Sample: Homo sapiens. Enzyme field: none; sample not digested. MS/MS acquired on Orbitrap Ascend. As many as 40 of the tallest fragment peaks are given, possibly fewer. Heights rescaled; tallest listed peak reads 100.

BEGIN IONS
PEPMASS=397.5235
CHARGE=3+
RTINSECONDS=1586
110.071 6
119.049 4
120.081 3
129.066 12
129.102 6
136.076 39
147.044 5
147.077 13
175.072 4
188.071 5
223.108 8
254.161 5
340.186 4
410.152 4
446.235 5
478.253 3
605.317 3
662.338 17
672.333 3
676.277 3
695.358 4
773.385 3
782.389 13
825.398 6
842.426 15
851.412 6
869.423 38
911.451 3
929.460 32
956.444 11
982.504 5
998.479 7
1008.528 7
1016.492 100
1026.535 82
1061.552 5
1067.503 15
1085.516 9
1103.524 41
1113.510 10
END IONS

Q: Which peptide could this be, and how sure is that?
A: SSSSYGSGRRF
Confidence: very high, 99%

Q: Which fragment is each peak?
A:
1016.492,y9+
1103.524,y10+
136.076,Imm-Y
929.460,y8+
662.338,y6-NH3+
842.426,y7+
147.077,a2+
1085.516,y10-H2O+
998.479,y9-H2O+
825.398,y7-NH3+
175.072,b2+
340.186,y6++
911.451,y8-H2O+
605.317,y5-NH3+
120.081,Imm-F
Probable co-eluting peptide: YPRTPEERAA, charge 3, m/z 397.20; its peaks: y4+ 446.235, y6+ 672.333, y7+ 773.385, y9+ 1026.535